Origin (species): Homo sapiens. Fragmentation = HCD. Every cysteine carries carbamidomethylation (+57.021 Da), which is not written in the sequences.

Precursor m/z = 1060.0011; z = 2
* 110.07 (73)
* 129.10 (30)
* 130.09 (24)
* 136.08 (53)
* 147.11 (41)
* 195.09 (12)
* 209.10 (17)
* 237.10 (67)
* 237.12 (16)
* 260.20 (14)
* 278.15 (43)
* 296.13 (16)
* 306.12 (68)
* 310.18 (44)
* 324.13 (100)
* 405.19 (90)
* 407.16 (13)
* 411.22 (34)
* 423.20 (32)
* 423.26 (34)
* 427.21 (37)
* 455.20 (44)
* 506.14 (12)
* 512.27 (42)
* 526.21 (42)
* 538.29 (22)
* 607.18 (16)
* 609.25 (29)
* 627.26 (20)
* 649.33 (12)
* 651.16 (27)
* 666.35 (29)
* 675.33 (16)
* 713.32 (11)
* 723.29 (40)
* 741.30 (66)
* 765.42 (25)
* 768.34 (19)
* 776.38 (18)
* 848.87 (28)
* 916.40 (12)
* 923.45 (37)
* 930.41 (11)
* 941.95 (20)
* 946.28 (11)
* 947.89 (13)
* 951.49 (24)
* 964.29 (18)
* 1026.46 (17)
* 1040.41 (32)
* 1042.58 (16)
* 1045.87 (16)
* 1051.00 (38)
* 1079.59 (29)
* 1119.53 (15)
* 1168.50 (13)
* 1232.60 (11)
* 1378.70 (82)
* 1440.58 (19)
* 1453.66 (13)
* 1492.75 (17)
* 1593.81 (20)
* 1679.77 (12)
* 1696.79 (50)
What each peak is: y1 = 147.11; y2 = 260.20; y3 = 423.26; y4 = 538.29; y5 = 666.35; y6 = 765.42; y7 = 951.49; y8 = 1079.59; y11 = 1378.70; y12 = 1492.75; y13 = 1593.81; b4 = 526.21; b5 = 627.26; b6 = 741.30; b9 = 1040.41; b10 = 1168.50; b12 = 1453.66; b14++ = 848.87; b15++ = 930.41; y1-H2O = 129.10; y1-NH3 = 130.09; y5-NH3 = 649.33; b5-H2O = 609.25; b6-H2O = 723.29; precursor-H2O++ = 1051.00; internal QDY = 407.16; imm(H) = 110.07; imm(Y) = 136.08
Suggested sequence: [Acetyl]-HSVCTNPSDKWVQDYIK
Match probability: 99%
Modified residues: acetylation on the N-terminus | Mass error: +1.7 ppm | Source protein: C-C motif chemokine 14 (CCL14, Q16627) | Location: 72-88 | Stretches of unproven order: H1-C4, P7-D9